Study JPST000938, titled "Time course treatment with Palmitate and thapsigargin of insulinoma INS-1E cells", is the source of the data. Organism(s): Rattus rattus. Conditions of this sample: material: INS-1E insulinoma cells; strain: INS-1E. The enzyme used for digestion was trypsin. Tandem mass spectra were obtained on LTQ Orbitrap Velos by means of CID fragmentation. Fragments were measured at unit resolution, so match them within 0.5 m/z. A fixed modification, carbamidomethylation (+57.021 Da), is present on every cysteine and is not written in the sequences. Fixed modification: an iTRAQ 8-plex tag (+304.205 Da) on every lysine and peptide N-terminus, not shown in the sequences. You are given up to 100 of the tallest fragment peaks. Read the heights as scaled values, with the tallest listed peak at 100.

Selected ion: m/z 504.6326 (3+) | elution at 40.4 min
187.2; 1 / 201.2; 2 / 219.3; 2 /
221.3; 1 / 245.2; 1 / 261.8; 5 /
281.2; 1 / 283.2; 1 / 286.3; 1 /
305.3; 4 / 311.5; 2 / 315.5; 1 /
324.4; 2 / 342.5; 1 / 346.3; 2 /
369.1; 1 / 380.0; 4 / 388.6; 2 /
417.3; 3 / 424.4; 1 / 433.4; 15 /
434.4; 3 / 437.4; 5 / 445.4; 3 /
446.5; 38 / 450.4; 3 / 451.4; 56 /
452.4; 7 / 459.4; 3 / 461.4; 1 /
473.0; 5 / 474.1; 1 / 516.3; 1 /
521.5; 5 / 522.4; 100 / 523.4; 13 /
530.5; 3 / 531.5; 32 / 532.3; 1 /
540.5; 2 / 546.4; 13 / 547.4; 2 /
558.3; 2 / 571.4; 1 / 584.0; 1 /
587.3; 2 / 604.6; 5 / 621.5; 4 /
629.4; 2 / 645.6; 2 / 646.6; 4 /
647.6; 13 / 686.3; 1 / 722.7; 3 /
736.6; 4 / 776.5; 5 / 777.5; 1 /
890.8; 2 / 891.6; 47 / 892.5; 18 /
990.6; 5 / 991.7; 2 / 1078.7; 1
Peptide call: QLTEDVAK
Reliability: 0.99
PTMs: only the fixed ones
Chemical formula: C52[13C]14H114N16[15N]2O21
Monoisotopic mass: 1510.8816 Da
Matched intensity: 82%
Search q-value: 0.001
Observed mass: 1510.876 Da
Peak annotations:
ion	m/z
y1	451.4
y2	522.4
y2(2+)	261.8
y3	621.5
y4	736.6
b2	546.4
b3	647.6
b4	776.5
b5	891.6
b5(2+)	446.5
b6	990.6
b7(2+)	531.5
b3-H2O	629.4
b4-H2O(2+)	380.0
b5-H2O(2+)	437.4
b1 or y5(2+)	433.4
y1+i	452.4
y2+i	523.4
b2+i	547.4
b4+i	777.5
b5+i	892.5
b6+i	991.7